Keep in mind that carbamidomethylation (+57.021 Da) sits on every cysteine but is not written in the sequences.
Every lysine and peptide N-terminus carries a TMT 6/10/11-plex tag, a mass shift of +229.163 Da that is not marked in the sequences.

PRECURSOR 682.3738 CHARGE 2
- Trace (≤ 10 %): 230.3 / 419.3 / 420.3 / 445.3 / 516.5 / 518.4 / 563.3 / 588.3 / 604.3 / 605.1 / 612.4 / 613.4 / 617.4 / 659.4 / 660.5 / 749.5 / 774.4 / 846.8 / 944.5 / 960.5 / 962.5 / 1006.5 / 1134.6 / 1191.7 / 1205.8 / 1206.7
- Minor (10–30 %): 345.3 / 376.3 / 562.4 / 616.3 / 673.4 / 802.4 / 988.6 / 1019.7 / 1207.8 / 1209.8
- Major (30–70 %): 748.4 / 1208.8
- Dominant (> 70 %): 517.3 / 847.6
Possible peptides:
1) DGDVWWK [99%]
Modifications: only the fixed ones; Molecular formula: C59[13C]8H96N12[15N]2O16; Monoisotopic mass: 1362.7338 Da; Precursor error: -0.5 ppm; Source protein: phosphoenolpyruvate carboxykinase (GTP) (PAPYR_1883, A0ABQ8UUK3); Location: 427-433; Taxon: Paratrimastix pyriformis; Order not shown by the fragments: none
Fragment assignments:
376.3,y1
562.4,y2
748.4,y3
847.6,y4
962.5,y5
1019.7,y6
345.3,b1
517.3,b3
616.3,b4
802.4,b5
988.6,b6
944.5,y5-H2O
588.3,a4
774.4,a5
960.5,a6
673.4,parent-H2O++
518.4,b3 isotope
563.3,y2 isotope
617.4,b4 isotope
749.5,y3 isotope

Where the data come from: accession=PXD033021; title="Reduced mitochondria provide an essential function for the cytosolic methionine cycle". Source organism: Paratrimastix pyriformis. Sample conditions: material: cells; tmt channels: differential centrifugation subcellular fractions (LOPIT). Enzymatic digestion was performed using trypsin. Mass spectrometer: Orbitrap Fusion. Fragmentation method: CID. Fragment masses are of low resolution, good to about 0.5 m/z.